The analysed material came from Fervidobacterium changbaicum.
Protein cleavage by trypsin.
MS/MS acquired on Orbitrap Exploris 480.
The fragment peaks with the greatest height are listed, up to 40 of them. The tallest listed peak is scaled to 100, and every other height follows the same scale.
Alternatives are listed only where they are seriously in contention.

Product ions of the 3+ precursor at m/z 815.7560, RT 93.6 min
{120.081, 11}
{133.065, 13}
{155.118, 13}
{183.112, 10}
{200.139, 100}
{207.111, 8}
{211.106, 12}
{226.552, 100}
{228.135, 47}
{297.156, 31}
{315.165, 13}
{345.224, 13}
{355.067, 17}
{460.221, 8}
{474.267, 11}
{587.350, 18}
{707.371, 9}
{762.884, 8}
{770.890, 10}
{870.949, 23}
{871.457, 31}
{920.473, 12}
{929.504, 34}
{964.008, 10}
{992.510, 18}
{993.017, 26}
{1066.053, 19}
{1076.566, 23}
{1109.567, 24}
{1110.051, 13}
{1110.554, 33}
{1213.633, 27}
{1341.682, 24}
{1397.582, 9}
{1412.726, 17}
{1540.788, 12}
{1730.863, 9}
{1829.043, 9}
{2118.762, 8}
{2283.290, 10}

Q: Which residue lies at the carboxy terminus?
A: Arginine, written R.

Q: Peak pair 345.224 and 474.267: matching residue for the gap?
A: gap=129.043; residue=glutamate (E); residue mass=129.043

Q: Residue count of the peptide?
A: Peptide length = 24 residues.

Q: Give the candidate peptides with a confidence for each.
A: NLSFGSVSLQAGAHFGGIDIELGR, firm

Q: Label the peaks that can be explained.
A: imm F 120.081, a2 200.139, b2-NH3 211.106, b2 228.135, b3-H2O 297.156, b3 315.165, y3 345.224, y4 474.267, y5 587.350, y15++ 770.890, y17++ 870.949, y17++ iso1 871.457, y18++ 920.473, y9 929.504, y19++ 964.008, y20++ 992.510, y20++ iso1 993.017, y21++ 1066.053, y10 1076.566, y22++ 1109.567, y11 1213.633, y13 1341.682, y14 1412.726, y15 1540.788